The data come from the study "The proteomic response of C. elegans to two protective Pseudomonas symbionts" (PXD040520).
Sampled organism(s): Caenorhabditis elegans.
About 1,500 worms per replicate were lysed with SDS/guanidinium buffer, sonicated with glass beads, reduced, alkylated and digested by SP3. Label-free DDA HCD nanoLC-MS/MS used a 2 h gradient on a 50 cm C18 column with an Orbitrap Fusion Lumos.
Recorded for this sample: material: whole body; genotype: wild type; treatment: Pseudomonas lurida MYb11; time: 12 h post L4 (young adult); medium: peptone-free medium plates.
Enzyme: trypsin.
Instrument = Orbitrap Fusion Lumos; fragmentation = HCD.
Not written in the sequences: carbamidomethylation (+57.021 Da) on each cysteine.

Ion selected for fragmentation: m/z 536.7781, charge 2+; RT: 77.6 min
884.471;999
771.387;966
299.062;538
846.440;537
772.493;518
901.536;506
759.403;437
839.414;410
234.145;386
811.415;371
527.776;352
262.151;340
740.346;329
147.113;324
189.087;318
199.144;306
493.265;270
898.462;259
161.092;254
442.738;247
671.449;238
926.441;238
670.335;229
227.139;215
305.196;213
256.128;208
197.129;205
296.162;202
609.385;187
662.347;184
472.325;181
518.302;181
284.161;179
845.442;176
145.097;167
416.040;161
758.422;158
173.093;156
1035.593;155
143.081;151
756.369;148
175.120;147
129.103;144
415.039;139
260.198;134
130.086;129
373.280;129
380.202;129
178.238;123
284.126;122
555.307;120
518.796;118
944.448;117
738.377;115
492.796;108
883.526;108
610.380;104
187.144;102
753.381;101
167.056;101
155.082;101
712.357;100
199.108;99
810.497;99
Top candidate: STLTDSLVSK with a sodium ion in place of a proton (+21.982 Da) (unlocalised) [0.90]
Taxon: Caenorhabditis elegans
Explained peaks: 129.103 = y(1)-H2O, 130.086 = y(1)-NH3, 147.113 = y(1), 161.092 = a(2), 189.087 = b(2), 234.145 = y(2), 284.161 = b(3)-H2O, 442.738 = y(8)²⁺, 493.265 = y(9)²⁺, 527.776 = prec-H2O²⁺, 670.335 = y(6), 740.346 = b(7), 753.381 = y(7)-H2O, 771.387 = y(7), 811.415 = a(8), 839.414 = b(8), 884.471 = y(8), 926.441 = b(9)